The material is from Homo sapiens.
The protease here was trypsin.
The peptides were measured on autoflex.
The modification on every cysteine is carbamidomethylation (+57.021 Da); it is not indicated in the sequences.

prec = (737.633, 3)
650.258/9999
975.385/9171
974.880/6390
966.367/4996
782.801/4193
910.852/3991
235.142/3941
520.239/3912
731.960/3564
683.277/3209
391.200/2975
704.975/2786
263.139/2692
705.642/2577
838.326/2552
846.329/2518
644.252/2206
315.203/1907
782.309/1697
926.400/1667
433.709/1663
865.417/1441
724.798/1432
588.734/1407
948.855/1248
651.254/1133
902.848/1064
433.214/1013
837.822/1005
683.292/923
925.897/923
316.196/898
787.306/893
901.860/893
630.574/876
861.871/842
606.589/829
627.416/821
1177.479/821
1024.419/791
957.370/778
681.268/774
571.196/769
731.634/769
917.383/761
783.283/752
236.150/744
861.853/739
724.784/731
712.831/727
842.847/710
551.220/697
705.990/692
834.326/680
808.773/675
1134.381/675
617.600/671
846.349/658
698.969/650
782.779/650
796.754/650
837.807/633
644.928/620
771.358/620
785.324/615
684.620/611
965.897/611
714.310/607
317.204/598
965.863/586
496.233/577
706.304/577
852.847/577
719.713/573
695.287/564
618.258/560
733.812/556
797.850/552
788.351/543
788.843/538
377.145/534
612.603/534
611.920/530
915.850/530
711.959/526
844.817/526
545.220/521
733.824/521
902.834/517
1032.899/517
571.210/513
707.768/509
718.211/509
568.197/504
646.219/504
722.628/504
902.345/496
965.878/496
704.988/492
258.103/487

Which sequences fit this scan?
YVQEQDSGQSGS(+79.97)PSHNDPAK (95%)

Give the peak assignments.
235.142: a2; 263.139: b2; 315.203: y3; 391.200: b3; 433.214: y8++; 496.233: y10-H3PO4++; 520.239: b4; 545.220: y10++; 551.220: int. PSHND; 588.734: y11++; 644.252: y12-NH3++; 650.258: y18+++; 681.268: y13++; 704.975: precursor-H3PO4+++; 724.798: y14++; 731.634: precursor-H2O+++; 731.960: precursor-NH3+++; 782.309: y15++; 785.324: b15-H3PO4++; 834.326: b15++; 837.822: y16-NH3++; 846.329: y16++; 861.871: y17-H3PO4++; 865.417: y8; 901.860: y17-H2O++; 902.345: y17-NH3++; 902.848: y17-NH3++ 13C; 910.852: y17++; 925.897: y18-H3PO4++; 926.400: y18-H3PO4++ 13C; 948.855: b17++; 965.878: y18-H2O++; 966.367: y18-NH3++; 974.880: y18++; 975.385: y18++ 13C; 1024.419: y19++; 1032.899: b19++